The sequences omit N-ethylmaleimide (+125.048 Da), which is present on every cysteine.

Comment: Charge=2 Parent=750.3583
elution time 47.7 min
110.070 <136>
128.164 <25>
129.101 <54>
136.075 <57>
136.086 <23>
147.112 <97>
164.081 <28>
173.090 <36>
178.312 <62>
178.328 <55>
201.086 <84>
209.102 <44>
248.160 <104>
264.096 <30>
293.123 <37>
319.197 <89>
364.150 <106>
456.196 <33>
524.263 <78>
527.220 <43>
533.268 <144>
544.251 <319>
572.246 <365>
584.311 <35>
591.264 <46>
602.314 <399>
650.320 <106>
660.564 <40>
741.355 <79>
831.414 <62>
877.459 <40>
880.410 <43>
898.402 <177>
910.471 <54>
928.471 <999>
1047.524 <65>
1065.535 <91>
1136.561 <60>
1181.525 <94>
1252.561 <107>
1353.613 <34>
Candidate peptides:
* AEYAHPTQPGEATK (firm, 99%)
PTMs: none | Calculated monoisotopic mass: 1498.7052 Da | Cleavages seen: 9 of 13 | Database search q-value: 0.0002 | Precursor neutral mass: 1498.702 Da | Termini: one end was not made by the enzyme
Peak labels: 110.070: H immonium, 129.101: y1-H2O, 136.075: Y immonium, 147.112: y1, 173.090: a2, 201.086: b2, 209.102: int AH, 248.160: y2, 319.197: y3, 364.150: b3, 524.263: y10-H2O++, 533.268: y10++, 544.251: a5, 572.246: b5, 591.264: b11++, 602.314: y6, 650.320: y12++, 741.355: prec-H2O++, 831.414: y8, 898.402: b8, 910.471: y9-H2O, 928.471: y9, 1047.524: y10-H2O, 1065.535: y10, 1136.561: y11, 1181.525: b11, 1252.561: b12, 1353.613: b13

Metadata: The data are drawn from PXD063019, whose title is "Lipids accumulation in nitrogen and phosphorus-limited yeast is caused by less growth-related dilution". The study's record names Yarrowia lipolytica and Rhodotorula toruloides. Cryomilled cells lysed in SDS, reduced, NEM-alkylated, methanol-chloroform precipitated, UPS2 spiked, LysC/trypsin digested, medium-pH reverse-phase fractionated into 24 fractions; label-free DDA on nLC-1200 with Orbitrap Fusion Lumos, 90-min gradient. Recorded for this sample: strain: IFO0880; material: cells; method: label-free data-dependent acquisition, Orbitrap Fusion Lumos. Proteins were digested with trypsin. Note that fragmentation was by HCD.